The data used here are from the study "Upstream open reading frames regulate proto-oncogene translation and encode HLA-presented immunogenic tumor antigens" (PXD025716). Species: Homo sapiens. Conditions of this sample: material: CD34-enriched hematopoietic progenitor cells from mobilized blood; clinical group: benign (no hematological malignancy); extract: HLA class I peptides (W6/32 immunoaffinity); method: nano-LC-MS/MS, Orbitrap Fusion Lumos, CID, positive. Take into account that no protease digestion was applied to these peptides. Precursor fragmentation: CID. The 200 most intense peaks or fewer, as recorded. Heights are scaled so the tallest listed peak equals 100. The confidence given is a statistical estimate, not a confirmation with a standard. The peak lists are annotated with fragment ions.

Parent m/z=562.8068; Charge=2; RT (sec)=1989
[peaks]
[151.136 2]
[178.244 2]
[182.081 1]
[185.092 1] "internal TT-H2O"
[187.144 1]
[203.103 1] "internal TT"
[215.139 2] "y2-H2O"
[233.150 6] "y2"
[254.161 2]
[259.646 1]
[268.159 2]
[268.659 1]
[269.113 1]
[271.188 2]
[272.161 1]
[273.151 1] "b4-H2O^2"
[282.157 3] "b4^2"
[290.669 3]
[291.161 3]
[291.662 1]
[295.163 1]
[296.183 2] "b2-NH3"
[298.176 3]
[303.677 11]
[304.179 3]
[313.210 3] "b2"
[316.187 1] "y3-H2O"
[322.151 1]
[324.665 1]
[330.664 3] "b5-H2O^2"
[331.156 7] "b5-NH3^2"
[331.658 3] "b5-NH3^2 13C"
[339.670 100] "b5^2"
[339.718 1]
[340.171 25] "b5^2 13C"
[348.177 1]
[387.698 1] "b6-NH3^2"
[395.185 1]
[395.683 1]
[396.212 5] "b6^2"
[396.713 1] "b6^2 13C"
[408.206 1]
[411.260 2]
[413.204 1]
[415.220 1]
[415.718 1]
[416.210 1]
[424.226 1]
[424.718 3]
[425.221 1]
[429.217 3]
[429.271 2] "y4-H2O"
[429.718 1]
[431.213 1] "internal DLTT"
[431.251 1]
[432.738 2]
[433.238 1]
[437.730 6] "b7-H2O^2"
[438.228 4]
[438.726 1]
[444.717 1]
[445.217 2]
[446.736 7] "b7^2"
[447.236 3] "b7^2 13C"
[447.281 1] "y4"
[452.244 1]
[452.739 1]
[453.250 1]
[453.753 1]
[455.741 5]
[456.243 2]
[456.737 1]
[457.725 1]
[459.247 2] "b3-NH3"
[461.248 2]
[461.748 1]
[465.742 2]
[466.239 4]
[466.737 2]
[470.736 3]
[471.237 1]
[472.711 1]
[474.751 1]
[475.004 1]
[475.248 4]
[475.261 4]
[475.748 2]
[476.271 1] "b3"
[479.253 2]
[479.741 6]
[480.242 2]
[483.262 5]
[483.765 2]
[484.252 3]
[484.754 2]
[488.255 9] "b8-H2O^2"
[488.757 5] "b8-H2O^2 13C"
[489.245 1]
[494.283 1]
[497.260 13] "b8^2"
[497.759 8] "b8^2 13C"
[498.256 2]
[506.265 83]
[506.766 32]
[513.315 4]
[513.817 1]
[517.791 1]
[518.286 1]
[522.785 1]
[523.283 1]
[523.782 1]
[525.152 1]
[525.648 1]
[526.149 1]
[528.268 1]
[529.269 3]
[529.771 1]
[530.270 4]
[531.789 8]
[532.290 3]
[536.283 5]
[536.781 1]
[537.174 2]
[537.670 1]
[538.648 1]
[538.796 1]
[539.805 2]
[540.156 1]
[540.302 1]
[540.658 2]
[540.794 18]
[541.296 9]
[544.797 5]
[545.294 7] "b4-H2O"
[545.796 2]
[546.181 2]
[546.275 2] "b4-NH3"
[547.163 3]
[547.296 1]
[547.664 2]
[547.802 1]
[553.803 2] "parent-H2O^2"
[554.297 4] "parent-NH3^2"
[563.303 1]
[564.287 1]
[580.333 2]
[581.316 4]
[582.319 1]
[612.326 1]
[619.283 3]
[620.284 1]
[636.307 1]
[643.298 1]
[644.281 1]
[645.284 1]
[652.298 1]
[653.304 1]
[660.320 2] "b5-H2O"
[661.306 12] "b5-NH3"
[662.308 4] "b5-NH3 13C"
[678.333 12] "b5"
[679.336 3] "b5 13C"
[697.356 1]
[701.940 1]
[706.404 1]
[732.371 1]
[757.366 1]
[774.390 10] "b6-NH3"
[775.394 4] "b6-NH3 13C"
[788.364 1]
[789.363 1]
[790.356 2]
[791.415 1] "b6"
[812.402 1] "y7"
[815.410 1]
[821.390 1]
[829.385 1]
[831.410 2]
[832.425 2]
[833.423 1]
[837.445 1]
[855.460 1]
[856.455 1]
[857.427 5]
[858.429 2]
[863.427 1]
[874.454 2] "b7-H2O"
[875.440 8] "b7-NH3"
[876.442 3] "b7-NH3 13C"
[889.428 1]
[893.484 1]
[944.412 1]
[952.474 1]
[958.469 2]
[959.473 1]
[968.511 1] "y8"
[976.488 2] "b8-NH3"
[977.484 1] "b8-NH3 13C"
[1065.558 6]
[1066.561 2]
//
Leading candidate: RRYSDLTTL 0.99
Chemical formula: C48H81N15O16
Explained intensity: 43%
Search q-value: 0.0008
Taxon: Homo sapiens
Neutral mass: 1123.599 Da
Order not shown by the fragments: none